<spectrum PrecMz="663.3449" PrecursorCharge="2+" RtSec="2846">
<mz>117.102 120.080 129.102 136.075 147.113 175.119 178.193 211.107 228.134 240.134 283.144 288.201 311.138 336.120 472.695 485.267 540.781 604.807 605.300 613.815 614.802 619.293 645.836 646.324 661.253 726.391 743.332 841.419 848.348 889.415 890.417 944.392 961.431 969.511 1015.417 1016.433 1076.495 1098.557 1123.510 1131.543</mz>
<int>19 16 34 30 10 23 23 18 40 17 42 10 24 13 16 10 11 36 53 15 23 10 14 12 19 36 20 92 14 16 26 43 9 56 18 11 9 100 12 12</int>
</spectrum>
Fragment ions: 1098.557 y9, 841.419 y7, 969.511 y8, 605.300 y10-NH3^2, 228.134 b2, 726.391 y6, 604.807 y10-H2O^2, 175.119 y1, 211.107 b2-NH3, 120.080 immonium F, 613.815 y10^2, 540.781 y9-H2O^2, 288.201 y2, 485.267 b4
Hits:
1) VQEKDSGFFLR, very strong
Modified residues: none | Molecular formula: C60H92N16O18 | Matched intensity: 51% | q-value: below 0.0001 | Observed mass: 1324.675 Da

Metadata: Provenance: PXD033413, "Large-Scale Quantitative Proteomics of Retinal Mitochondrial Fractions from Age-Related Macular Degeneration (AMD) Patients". The biological source of the sample is Homo sapiens. Sample conditions: material: retinal pigment epithelium, organelle-enriched fraction; clinical group: no AMD (Minnesota Grading System stage 1). Proteins were proteolysed with trypsin. Mass spectrometer: Orbitrap Fusion Lumos.